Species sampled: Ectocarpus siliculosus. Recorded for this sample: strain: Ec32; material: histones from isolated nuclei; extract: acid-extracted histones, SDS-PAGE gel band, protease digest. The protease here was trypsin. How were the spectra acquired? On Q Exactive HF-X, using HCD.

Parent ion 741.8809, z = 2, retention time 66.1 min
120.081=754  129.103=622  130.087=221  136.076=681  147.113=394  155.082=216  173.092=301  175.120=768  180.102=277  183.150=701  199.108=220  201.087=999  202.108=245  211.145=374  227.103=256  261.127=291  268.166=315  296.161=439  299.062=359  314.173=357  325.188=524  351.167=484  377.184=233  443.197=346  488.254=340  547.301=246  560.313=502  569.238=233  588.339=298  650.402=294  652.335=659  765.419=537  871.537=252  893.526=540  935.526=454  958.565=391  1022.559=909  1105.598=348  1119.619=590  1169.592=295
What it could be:
- EAIM(+15.99)SGLLSTLGM(+15.99)K 99%
Chemical formula: C62H111N15O22S2
Theoretical neutral mass: 1481.7470 Da
Mass error: +0.2 ppm
Bond coverage: 8 of 13
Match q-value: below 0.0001
Source protein: Rab GDP dissociation inhibitor (GDIC1, D8LRP8)
Precursor neutral mass: 1481.747 Da
Fragment matches: 129.103 (y(1)-H2O), 130.087 (y(1)-NH3), 147.113 (y(1)), 173.092 (a(2)), 201.087 (b(2)), 296.161 (b(3)-H2O), 314.173 (b(3)), 351.167 (y(3)), 443.197 (b(4)-H2O), 588.339 (y(6)-CH4SO), 652.335 (y(6)), 765.419 (y(7)), 935.526 (y(9)), 958.565 (y(10)-CH4SO), 1022.559 (y(10)), 1105.598 (y(11)-CH4SO), 1169.592 (y(11))